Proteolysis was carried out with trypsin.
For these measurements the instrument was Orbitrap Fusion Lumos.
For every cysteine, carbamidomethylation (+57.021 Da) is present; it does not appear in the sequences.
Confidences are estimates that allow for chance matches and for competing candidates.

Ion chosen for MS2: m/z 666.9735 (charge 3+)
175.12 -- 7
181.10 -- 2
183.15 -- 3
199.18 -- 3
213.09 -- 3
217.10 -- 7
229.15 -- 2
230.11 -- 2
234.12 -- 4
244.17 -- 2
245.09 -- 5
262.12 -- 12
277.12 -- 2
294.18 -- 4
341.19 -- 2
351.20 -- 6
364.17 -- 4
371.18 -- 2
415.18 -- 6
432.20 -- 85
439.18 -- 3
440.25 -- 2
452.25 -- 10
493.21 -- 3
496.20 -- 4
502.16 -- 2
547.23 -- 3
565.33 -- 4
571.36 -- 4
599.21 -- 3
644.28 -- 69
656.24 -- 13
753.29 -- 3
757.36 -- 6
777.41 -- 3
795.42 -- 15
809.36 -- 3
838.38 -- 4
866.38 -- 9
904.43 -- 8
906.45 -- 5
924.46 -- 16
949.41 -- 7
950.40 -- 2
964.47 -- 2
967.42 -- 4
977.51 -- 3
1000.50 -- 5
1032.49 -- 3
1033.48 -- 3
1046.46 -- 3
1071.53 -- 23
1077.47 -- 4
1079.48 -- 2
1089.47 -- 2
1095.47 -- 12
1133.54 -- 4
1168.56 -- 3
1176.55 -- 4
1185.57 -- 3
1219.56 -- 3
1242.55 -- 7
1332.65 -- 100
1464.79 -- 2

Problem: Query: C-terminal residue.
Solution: Residue: arginine (R).

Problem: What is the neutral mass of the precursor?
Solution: Mass (neutral) 1997.899 Da, computed as (m/z − 1.00728) × 3.

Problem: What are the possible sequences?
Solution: {"GPPDECPITQFIPDPCR": "confident"}

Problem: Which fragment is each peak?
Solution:
175.12 y1
432.20 y3
547.23 y4
644.28 y5
757.36 y6
904.43 y7
1032.49 y8
1133.54 y9
496.20 b5
656.24 b6
753.29 b7
866.38 b8
967.42 b9
1095.47 b10
1242.55 b11
415.18 y3-NH3
234.12 b3-H2O
949.41 b9-H2O
1077.47 b10-H2O
838.38 a8
213.09 int PD
230.11 int TQ
371.18 int CPI
439.18 int PPDE
440.25 int PITQ
502.16 int PDEC
599.21 int PPDEC
Probably mixed in: FNFEETLTGFK/2 at m/z 666.83, with b2 262.12, y2 294.18, y3 351.20, y4 452.25, y5 565.33, y7 795.42, y8 924.46, y9 1071.53, y10 1185.57